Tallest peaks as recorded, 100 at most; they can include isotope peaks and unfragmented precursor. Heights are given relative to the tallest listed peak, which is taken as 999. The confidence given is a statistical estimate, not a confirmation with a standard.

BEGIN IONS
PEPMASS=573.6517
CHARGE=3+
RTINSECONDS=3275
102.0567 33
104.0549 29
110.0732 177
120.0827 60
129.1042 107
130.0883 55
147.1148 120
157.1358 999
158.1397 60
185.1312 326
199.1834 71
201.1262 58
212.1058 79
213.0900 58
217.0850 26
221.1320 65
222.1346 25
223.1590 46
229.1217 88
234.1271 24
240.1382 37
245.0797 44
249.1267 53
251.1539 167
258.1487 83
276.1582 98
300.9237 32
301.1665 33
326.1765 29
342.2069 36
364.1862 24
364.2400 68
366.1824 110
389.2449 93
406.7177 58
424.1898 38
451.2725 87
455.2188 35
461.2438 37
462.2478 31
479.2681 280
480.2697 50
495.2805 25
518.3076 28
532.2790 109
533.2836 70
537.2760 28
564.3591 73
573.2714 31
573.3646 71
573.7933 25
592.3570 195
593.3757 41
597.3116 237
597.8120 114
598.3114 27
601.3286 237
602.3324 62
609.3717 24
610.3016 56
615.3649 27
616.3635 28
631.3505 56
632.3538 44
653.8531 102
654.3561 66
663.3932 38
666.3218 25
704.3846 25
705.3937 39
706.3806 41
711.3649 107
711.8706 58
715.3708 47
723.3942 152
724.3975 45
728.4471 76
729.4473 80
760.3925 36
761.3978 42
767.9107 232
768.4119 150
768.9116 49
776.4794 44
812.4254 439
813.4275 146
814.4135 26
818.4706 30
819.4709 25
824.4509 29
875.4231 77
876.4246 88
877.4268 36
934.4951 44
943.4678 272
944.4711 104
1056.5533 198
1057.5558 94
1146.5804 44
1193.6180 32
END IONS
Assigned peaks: 147.11 (y1 +K), 276.16 (y2 +E), 389.24 (y3 +I), 601.33 (y5 +PD), 301.17 (y5++), 715.37 (y6 +N), 812.43 (y7 +P), 406.72 (y7++), 943.47 (y8 +M), 1056.55 (y9 +L), 1193.62 (y10 +H), 597.31 (y10++), 653.85 (y11++ +I), 711.36 (y12++ +D), 767.91 (y13++ +I), 824.45 (y14++ +L), 185.13 (b2 +AL), 663.39 (b6), 776.48 (b7 +L), 129.10 (y1-H2O), 130.09 (y1-NH3), 258.15 (y2-H2O), 157.14 (a2), 201.13 (internal-ID-CO), 212.11 (internal-PN), 213.09 (internal-PD), 223.16 (internal-IH-CO), 229.12 (internal-ID), 251.15 (internal-IH), 326.18 (internal-PDI), 342.21 (internal-LID), 364.24 (internal-IHL), 366.18 (internal-DIH), 424.19 (internal-PNPD), 455.22 (internal-PDIE), 479.27 (internal-IDIH), 495.28 (internal-IHLM), 537.28 (internal-PNPDI), 666.32 (internal-PNPDIE), 102.06 (imm E), 104.05 (imm M), 110.07 (imm H), 158.14 (a2 isotope), 480.27 (internal-IDIH isotope), 597.81 (y10++ isotope), 598.31 (y10++ 2nd isotope), 602.33 (y5 isotope), 654.36 (y11++ isotope), 711.87 (y12++ isotope), 768.41 (y13++ isotope), 768.91 (y13++ 2nd isotope), 813.43 (y7 isotope), 944.47 (y8 isotope), 1057.56 (y9 isotope)
Interpretation: ALIDIHLMPNPDIEK - 0.99
Elemental formula: C77H127N19O23S; Calculated mass: 1717.9073 Da; Bond coverage: 13 of 14; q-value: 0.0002; Source protein: Mechanosensitive ion channel family protein (CKN69_12850, A0A2R8A1Q8); Location: 204-218; Organism: Carnobacterium divergens; Residues whose order the peaks leave open: P11-D12
Further peaks fit a co-eluting peptide: FKIEPIIDEVANAEK [z=3] - 461.24 (y4), 518.31 (b4), 532.28 (y5), 631.35 (y6), 728.45 (b6), 760.39 (y7), 875.42 (y8)

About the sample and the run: Recorded for this sample: material: bacterial cells; medium: meat simulation medium; time: exponential growth phase. Protein digestion was performed with trypsin. Peptides were fragmented with HCD and the spectra were recorded on Q Exactive HF-X.